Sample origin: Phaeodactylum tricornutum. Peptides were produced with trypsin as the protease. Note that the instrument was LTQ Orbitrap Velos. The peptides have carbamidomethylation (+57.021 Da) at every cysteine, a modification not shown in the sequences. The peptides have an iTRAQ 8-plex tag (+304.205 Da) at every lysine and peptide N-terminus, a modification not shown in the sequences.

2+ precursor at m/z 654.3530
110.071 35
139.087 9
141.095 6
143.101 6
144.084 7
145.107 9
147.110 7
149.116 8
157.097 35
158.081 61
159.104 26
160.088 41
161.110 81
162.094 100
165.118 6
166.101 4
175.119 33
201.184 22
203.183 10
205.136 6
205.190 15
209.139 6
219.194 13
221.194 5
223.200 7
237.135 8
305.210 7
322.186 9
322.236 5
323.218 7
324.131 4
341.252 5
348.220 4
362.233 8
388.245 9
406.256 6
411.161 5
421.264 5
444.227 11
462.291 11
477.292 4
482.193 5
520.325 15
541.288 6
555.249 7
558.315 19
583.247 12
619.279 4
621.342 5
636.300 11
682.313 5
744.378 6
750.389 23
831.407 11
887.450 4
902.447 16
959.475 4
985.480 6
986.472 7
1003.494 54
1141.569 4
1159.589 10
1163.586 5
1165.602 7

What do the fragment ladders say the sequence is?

Charge 2+ and m/z 654.3530 put the neutral mass of the precursor at 1306.691 Da.

Beginning at water plus a proton (19.018), read the y ions from the C-terminus:
y1 175.119: +156.101 = R
y2 322.186: +147.067 = F
y4 558.315: +236.129 = maybe H + V; order not shown
y 744.378: +186.063 = maybe W, or A + D, or E + G; order not shown
y 831.407: +87.029 = S
y 902.447: +71.040 = A
Gap from the last y ion to MH+: 405.25 = T with the terminal +304.21

From the N-terminus, the b series, with one proton (1.007) as its origin:
b1 406.256: +405.249 = T with the terminal +304.21
b2 477.292: +71.036 = A
b4 621.342: +144.050 = maybe G + S; order not shown
b5 750.389: +129.047 = E
b6 887.450: +137.061 = H
Remainder from the last b ion to MH+ minus water: 402.24 = an unread stretch

Between the cleavages of b 621.342 and y 744.378, by the precursor mass: 57.01 = G
Between the cleavages of b 887.450 and y 322.186, by the precursor mass: 99.07 = V

The assignment is TASGEHVFR, and calculation gives its mass as 1306.694 Da.

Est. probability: 99%
Ion assignments: H immonium = 110.071 | y1 = 175.119 | b5 = 750.389 | y4 = 558.315 | y8 = 902.447 | y7 = 831.407 | b6++ = 444.227 | y2 = 322.186 | cleaved tag = 305.210 | y4-NH3 = 541.288 | b1 = 406.256 | y6 = 744.378 | internal SGEH = 411.161 | b4 = 621.342 | b2 = 477.292 | b6 = 887.450 | internal GEH = 324.131